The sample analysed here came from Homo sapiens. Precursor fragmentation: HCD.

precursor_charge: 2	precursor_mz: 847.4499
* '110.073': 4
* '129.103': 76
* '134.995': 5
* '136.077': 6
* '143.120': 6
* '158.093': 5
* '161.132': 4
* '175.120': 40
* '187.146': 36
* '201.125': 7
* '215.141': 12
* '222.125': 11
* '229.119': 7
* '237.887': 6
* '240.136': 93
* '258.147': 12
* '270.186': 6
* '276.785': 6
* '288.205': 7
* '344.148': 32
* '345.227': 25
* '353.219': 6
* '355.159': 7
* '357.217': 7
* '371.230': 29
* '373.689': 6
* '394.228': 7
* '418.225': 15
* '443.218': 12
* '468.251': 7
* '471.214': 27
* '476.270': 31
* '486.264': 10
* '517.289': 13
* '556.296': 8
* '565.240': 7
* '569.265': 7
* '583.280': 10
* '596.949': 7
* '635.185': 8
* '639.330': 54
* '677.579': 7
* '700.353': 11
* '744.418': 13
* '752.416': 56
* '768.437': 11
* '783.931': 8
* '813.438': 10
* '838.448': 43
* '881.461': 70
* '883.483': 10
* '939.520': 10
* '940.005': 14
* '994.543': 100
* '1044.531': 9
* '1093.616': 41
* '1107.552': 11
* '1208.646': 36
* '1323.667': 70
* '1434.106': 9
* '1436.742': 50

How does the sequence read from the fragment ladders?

A precursor at m/z 847.4499 with charge 2+ means a neutral mass of 1692.885 Da.

y ladder from the C-terminus, baseline water + proton = 19.018:
y1 175.120: +156.102 = R
y2 288.205: +113.085 = L/I
y3 345.227: +57.022 = G
y4 476.270: +131.043 = M
y5 639.330: +163.060 = Y
y6 752.416: +113.086 = L/I
y7 881.461: +129.045 = E
y8 994.543: +113.082 = L/I
y9 1093.616: +99.073 = V
y10 1208.646: +115.030 = D
y11 1323.667: +115.021 = D
y12 1436.742: +113.075 = L/I
Going from the last y ion to the whole peptide (MH+): 257.15 = possibly E + K, or R + T (order not shown)

b series read N-terminus first; origin at a proton (1.007):
b2 258.147: +257.140 = possibly E + K, or R + T (order not shown)
b3 371.230: +113.083 = L/I
b4 486.264: +115.034 = D
b6 700.353: +214.089 = possibly D + V (order not shown)
b7 813.438: +113.085 = L/I

These singly charged ions give only part of the sequence: [gap 257.140]LDDVLELYMGLR. L stands for leucine or isoleucine, which have the same mass.

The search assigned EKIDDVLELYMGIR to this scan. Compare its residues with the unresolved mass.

The gap of 257.140 is EK, calculated 257.138.
Calculated mass 1692.876 Da; observed 1692.885 Da.

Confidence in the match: very high
Peak identities: 175.120 (y(1)), 288.205 (y(2)), 345.227 (y(3)), 476.270 (y(4)), 639.330 (y(5)), 752.416 (y(6)), 881.461 (y(7)), 994.543 (y(8)), 1093.616 (y(9)), 1208.646 (y(10)), 1323.667 (y(11)), 1436.742 (y(12)), 258.147 (b(2)), 371.230 (b(3)), 486.264 (b(4)), 700.353 (b(6)), 813.438 (b(7)), 158.093 (y(1)-17), 240.136 (b(2)-18), 353.219 (b(3)-18), 468.251 (b(4)-18), 583.280 (b(5)-18), 838.448 (parent-18^2+), 201.125 (ID-28 internal), 229.119 (ID internal), 344.148 (IDD internal), 357.217 (KID internal), 443.218 (IDDV internal), 136.077 (Imm-Y)